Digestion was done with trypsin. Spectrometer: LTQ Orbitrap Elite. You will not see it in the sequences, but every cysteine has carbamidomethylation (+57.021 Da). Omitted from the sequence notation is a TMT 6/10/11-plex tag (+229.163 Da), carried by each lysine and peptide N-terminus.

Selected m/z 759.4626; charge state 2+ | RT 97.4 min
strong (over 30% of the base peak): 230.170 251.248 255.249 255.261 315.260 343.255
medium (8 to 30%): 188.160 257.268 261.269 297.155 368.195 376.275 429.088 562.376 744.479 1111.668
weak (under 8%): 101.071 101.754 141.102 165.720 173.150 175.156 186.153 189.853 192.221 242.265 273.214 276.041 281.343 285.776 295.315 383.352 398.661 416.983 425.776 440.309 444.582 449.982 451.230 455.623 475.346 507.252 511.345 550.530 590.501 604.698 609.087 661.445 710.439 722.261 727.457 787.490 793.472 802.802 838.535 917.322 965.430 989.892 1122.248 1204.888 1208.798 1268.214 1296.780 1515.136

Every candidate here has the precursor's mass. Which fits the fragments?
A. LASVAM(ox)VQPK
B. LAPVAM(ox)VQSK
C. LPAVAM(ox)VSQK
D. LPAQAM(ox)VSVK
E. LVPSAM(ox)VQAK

Answer: D

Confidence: 0.99
Marked peaks: 101.071 Q immonium; 230.170 tag ion; 297.155 PAQ internal; 315.260 a1; 343.255 b1; 368.195 PAQA internal; 376.275 y1; 440.309 b2; 475.346 y2; 511.345 b3; 562.376 y3; 661.445 y4; 710.439 b5; 727.457 parent-CH4SO^2; 744.479 y5-CH4SO; 793.472 b6-CH4SO; 1111.668 y9-CH4SO